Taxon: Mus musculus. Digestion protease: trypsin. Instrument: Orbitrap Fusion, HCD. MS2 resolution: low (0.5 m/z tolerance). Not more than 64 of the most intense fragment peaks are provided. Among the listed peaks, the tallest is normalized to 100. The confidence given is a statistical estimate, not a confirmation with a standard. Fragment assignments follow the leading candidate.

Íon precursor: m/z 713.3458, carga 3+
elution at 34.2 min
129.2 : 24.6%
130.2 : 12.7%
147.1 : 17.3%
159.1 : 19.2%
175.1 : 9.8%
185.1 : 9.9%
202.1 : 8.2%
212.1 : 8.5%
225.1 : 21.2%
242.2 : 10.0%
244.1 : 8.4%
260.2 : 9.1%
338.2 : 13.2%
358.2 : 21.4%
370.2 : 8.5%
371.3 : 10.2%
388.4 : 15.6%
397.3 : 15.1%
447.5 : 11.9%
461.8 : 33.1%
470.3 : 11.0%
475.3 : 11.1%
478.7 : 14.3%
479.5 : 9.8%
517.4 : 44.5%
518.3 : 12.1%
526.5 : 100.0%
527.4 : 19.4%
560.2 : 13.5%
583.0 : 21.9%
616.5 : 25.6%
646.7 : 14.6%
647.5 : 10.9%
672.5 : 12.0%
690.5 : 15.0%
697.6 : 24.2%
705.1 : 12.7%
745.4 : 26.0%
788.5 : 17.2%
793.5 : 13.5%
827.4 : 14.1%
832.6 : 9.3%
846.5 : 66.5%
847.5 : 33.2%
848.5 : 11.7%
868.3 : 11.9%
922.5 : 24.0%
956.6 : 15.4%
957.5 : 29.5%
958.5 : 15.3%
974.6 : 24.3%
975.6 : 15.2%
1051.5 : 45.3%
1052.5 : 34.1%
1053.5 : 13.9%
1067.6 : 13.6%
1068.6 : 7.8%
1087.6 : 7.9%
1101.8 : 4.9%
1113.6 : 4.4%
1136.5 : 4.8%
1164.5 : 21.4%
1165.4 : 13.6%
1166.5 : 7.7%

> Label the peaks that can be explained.
147.1 -> y(1), 260.2 -> y(2), 388.4 -> y(3), 517.4 -> y(4), 616.5 -> y(5), 745.4 -> y(6), 846.5 -> y(7), 974.6 -> y(8), 1087.6 -> y(9), 832.6 -> y(14) 2+, 225.1 -> b(2), 338.2 -> b(3), 475.3 -> b(4), 690.5 -> b(6), 793.5 -> b(7), 397.3 -> b(7) 2+, 922.5 -> b(8), 461.8 -> b(8) 2+, 1051.5 -> b(9), 526.5 -> b(9) 2+, 1164.5 -> b(10), 583.0 -> b(10) 2+, 646.7 -> b(11) 2+, 697.6 -> b(12) 2+, 129.2 -> y(1)-H2O, 242.2 -> y(2)-H2O, 371.3 -> y(3)-NH3, 956.6 -> y(8)-H2O, 1136.5 -> a(10), 957.5 -> y(16) 2+ or y(8)-NH3, 518.3 -> y(4) 13C, 847.5 -> y(7) 13C, 975.6 -> y(8) 13C, 1052.5 -> b(9) 13C, 1165.4 -> b(10) 13C

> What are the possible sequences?
SHIHSQCEELQTEVEQLK (confidence 0.99)

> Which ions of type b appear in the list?
b2, b3, b4, b6, b7, b8, b9, b10, b11 and b12.